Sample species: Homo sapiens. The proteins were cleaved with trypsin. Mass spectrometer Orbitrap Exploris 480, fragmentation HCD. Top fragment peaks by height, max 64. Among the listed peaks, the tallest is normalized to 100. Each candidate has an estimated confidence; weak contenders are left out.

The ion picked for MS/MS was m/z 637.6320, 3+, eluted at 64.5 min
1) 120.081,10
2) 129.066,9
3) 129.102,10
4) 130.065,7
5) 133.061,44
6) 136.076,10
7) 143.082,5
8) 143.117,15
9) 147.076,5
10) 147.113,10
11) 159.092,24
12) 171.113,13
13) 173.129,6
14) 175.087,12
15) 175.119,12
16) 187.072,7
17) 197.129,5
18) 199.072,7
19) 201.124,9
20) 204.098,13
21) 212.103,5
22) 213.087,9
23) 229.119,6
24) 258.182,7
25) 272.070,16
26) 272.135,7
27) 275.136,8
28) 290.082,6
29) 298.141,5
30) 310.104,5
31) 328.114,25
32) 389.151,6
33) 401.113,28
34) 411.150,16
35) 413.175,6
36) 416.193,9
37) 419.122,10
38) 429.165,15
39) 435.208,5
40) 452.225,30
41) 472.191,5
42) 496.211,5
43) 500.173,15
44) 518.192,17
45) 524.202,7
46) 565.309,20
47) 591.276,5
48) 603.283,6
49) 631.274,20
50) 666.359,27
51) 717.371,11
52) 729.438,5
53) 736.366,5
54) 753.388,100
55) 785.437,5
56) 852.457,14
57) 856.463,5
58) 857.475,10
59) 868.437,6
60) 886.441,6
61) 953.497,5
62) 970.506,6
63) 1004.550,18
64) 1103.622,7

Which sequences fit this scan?
EC(cam)EVLPDDTVSTLYNR
Confidence: 99%
Runners-up: none found

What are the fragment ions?
Imm-Y (136.076), int. TV-28 (173.129), y(1) (175.119), int. TV (201.124), int. PD (213.087), int. EV (229.119), b(2)-18 (272.070), y(2)-17 (272.135), b(2) (290.082), int. PDD (328.114), int. C(cam)EV (389.151), b(3)-18 (401.113), b(3) (419.122), int. PDDT (429.165), y(3) (452.225), b(4) (518.192), y(4) (565.309), a(5) (603.283), b(5) (631.274), y(5) (666.359), y(6)-17 (736.366), y(6) (753.388), y(7) (852.457), y(8) (953.497)